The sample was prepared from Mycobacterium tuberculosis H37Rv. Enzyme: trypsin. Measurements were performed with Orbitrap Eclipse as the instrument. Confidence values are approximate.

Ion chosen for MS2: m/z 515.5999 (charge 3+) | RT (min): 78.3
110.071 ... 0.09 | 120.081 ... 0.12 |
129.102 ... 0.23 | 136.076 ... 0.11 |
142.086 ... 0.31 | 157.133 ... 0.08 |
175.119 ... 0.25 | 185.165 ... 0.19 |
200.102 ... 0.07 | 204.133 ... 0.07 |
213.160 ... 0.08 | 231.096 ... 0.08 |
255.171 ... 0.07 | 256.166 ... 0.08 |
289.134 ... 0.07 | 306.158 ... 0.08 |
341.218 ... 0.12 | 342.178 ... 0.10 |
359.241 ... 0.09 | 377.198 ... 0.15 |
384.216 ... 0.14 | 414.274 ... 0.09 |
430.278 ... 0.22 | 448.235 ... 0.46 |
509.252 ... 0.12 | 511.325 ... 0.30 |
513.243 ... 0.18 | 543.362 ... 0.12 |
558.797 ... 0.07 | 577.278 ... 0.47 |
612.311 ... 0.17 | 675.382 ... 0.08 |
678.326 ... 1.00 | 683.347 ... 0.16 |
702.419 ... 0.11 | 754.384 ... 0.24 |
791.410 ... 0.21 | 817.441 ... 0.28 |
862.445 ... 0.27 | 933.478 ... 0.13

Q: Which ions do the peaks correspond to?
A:
y1+: 175.119
y2+: 306.158
y3+: 377.198
y4+: 448.235
y5+: 577.278
y6+: 678.326
y7+: 791.410
y8+: 862.445
y9+: 933.478
b3+: 200.102
b6+: 513.243
b7+: 612.311
b8+: 683.347
b9+: 754.384
y2-NH3+: 289.134
TE internal: 231.096
AAI internal: 256.166

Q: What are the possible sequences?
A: AGAQGQVAAITEAAMR [confident]

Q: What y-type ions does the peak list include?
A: y1, y2, y3, y4, y5, y6, y7, y8 and y9.

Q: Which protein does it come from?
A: Phosphoserine phosphatase SerB2 (serB2, O53289), residues 203 to 218.

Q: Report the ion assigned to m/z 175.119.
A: The peak at m/z 175.119 comes from y1+, that is, the last residue (R), charge 1+.